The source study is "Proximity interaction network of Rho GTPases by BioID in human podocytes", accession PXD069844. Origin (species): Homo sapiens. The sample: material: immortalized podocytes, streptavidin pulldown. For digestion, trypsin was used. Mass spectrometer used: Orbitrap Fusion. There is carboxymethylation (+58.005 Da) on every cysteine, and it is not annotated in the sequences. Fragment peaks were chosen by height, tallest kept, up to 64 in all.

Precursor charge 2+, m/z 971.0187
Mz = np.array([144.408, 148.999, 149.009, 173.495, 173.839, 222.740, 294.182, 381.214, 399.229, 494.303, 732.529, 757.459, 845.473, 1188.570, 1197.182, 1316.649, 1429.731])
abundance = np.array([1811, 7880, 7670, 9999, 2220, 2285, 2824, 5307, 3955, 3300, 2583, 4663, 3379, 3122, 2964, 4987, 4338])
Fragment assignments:
757.459	y7
1316.649	y12
1429.731	y13 +L
399.229	b4
381.214	b4-H2O
494.303	b5-H2O
Candidate: SPLTILQDDNSPGTLTLR - 0.90
Mods: none
Molecular formula: C83H141N23O30
Calculated monoisotopic mass: 1940.0215 Da
Error: +0.7 ppm
Matched intensity: 36%
Backbone bonds with an ion: 4 of 17
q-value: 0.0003
Protein match: Cell division cycle-associated protein 3 (CDCA3, Q99618)
Protein positions: 199-216
Species: Homo sapiens
Precursor neutral mass: 1940.023 Da
Order not fixed by the main ion series: S1-T4, Q7-S11, P12-R18